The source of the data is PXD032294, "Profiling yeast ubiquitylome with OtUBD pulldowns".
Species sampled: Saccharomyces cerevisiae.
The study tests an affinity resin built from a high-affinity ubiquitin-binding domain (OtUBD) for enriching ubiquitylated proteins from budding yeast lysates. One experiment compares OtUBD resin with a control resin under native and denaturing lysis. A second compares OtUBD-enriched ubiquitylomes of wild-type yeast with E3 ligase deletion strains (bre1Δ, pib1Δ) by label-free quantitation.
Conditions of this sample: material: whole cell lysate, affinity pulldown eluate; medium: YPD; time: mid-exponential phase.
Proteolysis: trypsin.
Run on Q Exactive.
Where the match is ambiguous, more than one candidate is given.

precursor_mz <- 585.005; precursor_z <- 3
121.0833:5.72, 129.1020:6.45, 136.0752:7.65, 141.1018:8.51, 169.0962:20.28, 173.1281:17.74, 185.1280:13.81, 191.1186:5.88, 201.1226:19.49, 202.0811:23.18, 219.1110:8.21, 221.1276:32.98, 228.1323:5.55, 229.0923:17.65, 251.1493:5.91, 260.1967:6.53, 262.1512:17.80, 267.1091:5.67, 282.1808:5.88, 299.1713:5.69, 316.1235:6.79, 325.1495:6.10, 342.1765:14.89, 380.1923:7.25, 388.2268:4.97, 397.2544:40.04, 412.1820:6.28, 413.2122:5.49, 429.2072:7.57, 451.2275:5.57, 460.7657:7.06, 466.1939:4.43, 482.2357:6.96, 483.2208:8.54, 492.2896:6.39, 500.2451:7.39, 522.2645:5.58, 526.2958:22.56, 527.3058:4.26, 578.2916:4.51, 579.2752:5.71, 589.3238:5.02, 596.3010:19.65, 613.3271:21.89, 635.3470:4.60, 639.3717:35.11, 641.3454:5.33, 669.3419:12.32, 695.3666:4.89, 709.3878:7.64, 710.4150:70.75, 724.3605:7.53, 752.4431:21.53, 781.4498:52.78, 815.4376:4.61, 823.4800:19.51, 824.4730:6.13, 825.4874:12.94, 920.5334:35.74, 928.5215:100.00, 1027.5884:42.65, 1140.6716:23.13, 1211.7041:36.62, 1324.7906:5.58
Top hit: ISNNLALVFAALEHLK (0.99)
PTMs: none | Molecular formula: C81H133N21O22 | Calculated monoisotopic mass: 1751.9934 Da | Share of listed intensity explained: 65% | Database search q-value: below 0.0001 | Protein: Signal recognition particle subunit SRP68 (SRP68, P38687) | Location: 166-181 | Protein's organism: Saccharomyces cerevisiae | Measured neutral mass: 1751.993 Da | Order not fixed by the main ion series: I1-S2, A11-L12, L15-K16
Annotated peaks:
ion	m/z
y1-18	129.1020
a2	173.1281
LA internal	185.1280
FA-28 internal	191.1186
b2	201.1226
SN internal	202.0811
FA internal	219.1110
NL internal	228.1323
NN internal	229.0923
HL internal	251.1493
y2	260.1967
EH internal	267.1091
NLA internal	299.1713
SNN internal	316.1235
NNL internal	342.1765
LEH internal	380.1923
y3	397.2544
b4-17	412.1820
NNLA internal	413.2122
b4	429.2072
ALEH internal	451.2275
y4	526.2958
b6-17	596.3010
b6	613.3271
b7-17	709.3878
y6	710.4150
y7	781.4498
y8	928.5215
y9	1027.5884
y10	1140.6716
y11	1211.7041
y12	1324.7906